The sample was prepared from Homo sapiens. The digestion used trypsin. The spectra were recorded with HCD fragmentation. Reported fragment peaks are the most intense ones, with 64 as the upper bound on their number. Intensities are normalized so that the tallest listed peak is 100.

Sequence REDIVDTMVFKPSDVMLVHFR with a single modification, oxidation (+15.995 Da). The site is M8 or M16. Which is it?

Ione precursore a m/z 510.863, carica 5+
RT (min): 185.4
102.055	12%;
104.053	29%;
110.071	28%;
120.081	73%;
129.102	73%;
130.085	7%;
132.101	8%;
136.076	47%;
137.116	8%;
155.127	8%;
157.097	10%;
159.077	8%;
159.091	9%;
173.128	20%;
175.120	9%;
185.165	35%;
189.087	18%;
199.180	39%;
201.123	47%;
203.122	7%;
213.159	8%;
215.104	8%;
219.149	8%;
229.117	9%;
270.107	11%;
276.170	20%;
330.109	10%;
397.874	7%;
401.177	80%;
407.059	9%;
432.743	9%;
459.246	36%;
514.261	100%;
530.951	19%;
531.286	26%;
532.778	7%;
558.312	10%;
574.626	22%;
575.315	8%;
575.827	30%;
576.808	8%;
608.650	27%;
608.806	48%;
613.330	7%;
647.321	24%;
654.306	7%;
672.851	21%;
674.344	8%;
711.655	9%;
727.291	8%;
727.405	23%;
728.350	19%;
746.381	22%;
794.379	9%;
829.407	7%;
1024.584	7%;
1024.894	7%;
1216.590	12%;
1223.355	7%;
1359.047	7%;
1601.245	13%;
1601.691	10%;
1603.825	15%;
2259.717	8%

What is seen for y10 2+ at 608.806, y11 2+ at 672.851 and y12 2+ at 746.381 fits M16 and does not fit M8. It sits on M16: REDIVDTMVFKPSDVM(+15.99)LVHFR.

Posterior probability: 0.99
Assigned peaks:
175.120,y1
459.246,y3
558.312,y4
1216.590,y10
608.806,y10 2+
672.851,y11 2+
746.381,y12 2+
530.951,y13 3+
574.626,y14 3+
401.177,b3
514.261,b4
613.330,b5
728.350,b6
829.407,b7
576.808,y10-CH4SO 2+
185.165,internal-IV-CO
201.123,internal-DI-CO
213.159,internal-IV
215.104,internal-VD
229.117,internal-DI
276.170,internal-FK
102.055,imm(E)
104.053,imm(M)
110.071,imm(H)
120.081,imm(F)
531.286,y13 3+ isotope